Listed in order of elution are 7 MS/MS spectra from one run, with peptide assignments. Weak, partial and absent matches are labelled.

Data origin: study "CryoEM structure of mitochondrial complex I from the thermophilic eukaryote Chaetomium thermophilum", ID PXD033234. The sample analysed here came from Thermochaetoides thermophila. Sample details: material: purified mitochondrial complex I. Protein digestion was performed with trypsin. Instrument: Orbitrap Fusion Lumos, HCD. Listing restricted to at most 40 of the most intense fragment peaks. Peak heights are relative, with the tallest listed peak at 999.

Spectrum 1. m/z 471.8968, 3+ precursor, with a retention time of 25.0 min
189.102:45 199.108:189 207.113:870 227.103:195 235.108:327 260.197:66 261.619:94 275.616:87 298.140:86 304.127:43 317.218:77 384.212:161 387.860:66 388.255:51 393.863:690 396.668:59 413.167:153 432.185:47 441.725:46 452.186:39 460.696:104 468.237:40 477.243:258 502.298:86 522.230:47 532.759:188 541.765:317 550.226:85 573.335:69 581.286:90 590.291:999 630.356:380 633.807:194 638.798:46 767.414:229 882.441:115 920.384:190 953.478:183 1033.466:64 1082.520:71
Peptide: FSPEADHGANAGLK [99%]
Assigned peaks: y2 260.197, y3 317.218, y4 388.255, y5 502.298, y6 573.335, y7 630.356, y8 767.414, y8 2+ 384.212, y9 882.441, y9 2+ 441.725, y10 953.478, y10 2+ 477.243, y11 1082.520, y11 2+ 541.765, y12 2+ 590.291, y12 3+ 393.863, y13 2+ 633.807, b2 235.108, y10-H2O 2+ 468.237, y11-H2O 2+ 532.759, y12-H2O 2+ 581.286, a2 207.113, PE-CO internal 199.108, PE internal 227.103, PEA internal 298.140, PEAD internal 413.167, PEADH internal 550.226

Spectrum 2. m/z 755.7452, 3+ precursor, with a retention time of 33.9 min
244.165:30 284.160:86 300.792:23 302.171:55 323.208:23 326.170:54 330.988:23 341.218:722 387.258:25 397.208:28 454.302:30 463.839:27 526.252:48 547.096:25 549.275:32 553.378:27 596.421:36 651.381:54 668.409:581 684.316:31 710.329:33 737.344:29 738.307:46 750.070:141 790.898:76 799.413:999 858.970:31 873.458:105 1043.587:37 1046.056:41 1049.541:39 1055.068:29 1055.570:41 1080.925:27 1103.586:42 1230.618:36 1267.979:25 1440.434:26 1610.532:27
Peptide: RALVIDPNRSNGVPLNPYNR [90%]
Assigned peaks: y4 549.275, y7 873.458, y11 1230.618, y14 2+ 799.413, y19 2+ 1055.068, b5 553.378, b6 668.409, b16 2+ 858.970, b19 2+ 1046.056, y14-NH3 2+ 790.898, b6-NH3 651.381, precursor-NH3 3+ 750.070, IDP internal 326.170, y19 2+ iso1 1055.570

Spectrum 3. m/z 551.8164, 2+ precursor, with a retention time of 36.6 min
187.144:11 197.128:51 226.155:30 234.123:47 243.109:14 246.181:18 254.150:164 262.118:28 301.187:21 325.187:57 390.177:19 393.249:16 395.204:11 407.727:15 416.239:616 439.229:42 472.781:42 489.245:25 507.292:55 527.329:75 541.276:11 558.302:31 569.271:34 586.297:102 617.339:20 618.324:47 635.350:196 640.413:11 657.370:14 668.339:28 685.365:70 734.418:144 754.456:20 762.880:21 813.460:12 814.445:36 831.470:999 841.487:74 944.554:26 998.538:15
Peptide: GTIPVQNFVK [99%]
Assigned peaks: y2 246.181, y3 393.249, y4 507.292, y5 635.350, y6 734.418, y7 831.470, y7 2+ 416.239, y8 944.554, y8 2+ 472.781, y5-NH3 618.324, y7-NH3 814.445, y7-NH3 2+ 407.727, b3-H2O 254.150, PV internal 197.128, NF-CO internal 234.123, QN internal 243.109, NF internal 262.118, PVQ internal 325.187, QNF internal 390.177, PVQN internal 439.229, VQNF internal 489.245, PVQNF internal 586.297, PVQNFV internal 685.365

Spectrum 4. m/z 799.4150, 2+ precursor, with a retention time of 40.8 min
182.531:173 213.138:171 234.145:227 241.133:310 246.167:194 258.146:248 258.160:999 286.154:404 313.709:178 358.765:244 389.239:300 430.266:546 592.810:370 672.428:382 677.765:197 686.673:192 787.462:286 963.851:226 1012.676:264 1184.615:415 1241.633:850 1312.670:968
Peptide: WVAGPNGEDGLLLEK [90%]
Assigned peaks: y3 389.239, y6 672.428, y7 787.462, y11 1184.615, y11 2+ 592.810, y12 1241.633, y13 1312.670, b2 286.154, y2-H2O 258.146, a2 258.160

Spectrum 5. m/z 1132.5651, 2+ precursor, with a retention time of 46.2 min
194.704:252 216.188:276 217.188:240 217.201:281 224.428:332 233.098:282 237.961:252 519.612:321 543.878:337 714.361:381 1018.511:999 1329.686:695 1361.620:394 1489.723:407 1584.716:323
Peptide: GM(ox)VTGTLVC(cam)PTIPGSPFMVQR [60%]
Assigned peaks: y9 1018.511, y12 1329.686, y13 1489.723

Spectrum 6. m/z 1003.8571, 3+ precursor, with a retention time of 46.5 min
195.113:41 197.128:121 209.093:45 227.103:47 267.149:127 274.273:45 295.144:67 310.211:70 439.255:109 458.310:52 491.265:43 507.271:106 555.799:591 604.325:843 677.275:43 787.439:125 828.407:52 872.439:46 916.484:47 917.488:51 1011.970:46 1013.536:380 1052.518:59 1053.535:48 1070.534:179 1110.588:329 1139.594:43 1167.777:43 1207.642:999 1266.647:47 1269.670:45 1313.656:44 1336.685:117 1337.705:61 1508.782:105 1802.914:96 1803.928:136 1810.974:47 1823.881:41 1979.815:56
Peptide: FFPVLEPTKLEDGSIEPPPESNQGILR [90%]
Assigned peaks: y4 458.310, y7 787.439, y8 916.484, y9 1013.536, y9 2+ 507.271, y10 1110.588, y10 2+ 555.799, y11 1207.642, y11 2+ 604.325, y12 1336.685, b2 295.144, b4 491.265, b16 1802.914, a2 267.149, PP internal 195.113, PV internal 197.128, EP-H2O internal 209.093, EP internal 227.103, PVL internal 310.211, PVLE internal 439.255, y8 iso1 917.488, b16 iso1 1803.928

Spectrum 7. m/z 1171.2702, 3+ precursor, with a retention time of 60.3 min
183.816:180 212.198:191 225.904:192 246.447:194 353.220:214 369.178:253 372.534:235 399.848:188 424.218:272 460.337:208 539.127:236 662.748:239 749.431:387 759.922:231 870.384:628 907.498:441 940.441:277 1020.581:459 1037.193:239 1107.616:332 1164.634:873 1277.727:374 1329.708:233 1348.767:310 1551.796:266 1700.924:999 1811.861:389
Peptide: DLASLTSPSPDSPSSQQLPSPAALGSLSAALTAFAR [60%]
Assigned peaks: y7 749.431, y9 907.498, y10 1020.581, y11 1107.616, y12 1164.634, y13 1277.727, y14 1348.767, y18 1700.924, b18 1811.861, b4-H2O 369.178, PAAL internal 353.220, PSPAA internal 424.218